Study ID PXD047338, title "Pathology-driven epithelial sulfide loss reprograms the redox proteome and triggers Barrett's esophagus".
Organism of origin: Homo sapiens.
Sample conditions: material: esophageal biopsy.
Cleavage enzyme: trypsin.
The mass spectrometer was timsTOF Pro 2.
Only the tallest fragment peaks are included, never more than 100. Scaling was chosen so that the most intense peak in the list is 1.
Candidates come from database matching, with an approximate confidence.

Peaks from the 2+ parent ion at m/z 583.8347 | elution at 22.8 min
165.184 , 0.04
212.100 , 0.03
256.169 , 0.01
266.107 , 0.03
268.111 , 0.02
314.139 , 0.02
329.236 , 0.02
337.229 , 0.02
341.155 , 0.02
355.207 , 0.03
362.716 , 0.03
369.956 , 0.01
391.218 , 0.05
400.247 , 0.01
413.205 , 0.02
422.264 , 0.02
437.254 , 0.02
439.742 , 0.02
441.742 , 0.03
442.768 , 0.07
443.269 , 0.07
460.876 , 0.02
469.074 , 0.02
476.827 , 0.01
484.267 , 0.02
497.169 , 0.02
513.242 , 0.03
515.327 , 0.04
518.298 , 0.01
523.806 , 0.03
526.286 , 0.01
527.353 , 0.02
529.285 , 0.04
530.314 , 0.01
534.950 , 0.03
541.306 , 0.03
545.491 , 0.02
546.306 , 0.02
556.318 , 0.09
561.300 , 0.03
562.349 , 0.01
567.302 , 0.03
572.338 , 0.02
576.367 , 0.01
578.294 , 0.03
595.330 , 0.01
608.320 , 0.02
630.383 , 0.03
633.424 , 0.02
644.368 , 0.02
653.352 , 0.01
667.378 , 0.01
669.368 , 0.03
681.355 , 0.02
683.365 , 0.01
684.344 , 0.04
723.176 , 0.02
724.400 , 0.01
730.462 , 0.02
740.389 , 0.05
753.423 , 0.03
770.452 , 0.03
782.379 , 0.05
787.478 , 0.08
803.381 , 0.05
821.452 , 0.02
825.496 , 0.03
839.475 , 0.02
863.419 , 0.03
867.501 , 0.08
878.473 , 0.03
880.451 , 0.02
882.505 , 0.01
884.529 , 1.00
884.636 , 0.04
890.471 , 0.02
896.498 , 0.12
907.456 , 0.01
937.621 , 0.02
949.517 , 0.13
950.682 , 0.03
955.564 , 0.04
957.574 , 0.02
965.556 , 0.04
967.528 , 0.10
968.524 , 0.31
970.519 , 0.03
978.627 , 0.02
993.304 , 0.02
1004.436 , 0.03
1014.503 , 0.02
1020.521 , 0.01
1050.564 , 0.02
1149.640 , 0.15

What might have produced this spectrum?
- NPAPGVLTNKR (almost certain)

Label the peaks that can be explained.
ion	m/z
y8	884.529
y7	787.478
y8-NH3	867.501
y8^2+	442.768
y9	955.564
y7-NH3	770.452
b2	212.100
y6	730.462
y4	518.298